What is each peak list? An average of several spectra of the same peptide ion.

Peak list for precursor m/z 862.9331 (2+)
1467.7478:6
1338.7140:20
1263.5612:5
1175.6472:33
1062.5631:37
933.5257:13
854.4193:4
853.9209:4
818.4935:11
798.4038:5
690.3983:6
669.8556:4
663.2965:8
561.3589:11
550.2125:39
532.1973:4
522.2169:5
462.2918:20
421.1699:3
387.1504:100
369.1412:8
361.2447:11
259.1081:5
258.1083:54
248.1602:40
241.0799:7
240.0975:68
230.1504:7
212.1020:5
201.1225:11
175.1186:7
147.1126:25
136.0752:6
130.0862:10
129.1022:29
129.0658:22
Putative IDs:
1) [+42.0106]-SQEYIEDKEVTLTK (confidence 0.99)
Cleavages seen: 13 of 13; Source protein: DNA translocase FtsK (ftsK, P46889)
Ions assigned: y1 at 147.1126; y2 at 248.1602; y3 at 361.2447; y4 at 462.2918; y5 at 561.3589; y6 at 690.3983; y7 at 818.4935; y8 at 933.5257; y9 at 1062.5631; y10 at 1175.6472; y11 at 1338.7140; y11(2+) at 669.8556; y12 at 1467.7478; y13(2+) at 798.4038; b2 at 258.1083; b3 at 387.1504; b4 at 550.2125; b5 at 663.2965; b10 at 1263.5612; y1-H2O at 129.1022; y1-NH3 at 130.0862; y2-H2O at 230.1504; b2-H2O at 240.0975; b2-NH3 at 241.0799; b3-H2O at 369.1412; b4-H2O at 532.1973; a4 at 522.2169; parent-H2O(2+) at 853.9209; parent-NH3(2+) at 854.4193; int(VT) at 201.1225; int(QEY) at 421.1699; immonium Y at 136.0752; b2 13C at 259.1081

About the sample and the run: Source species: Escherichia coli. MS/MS fragmentation: HCD.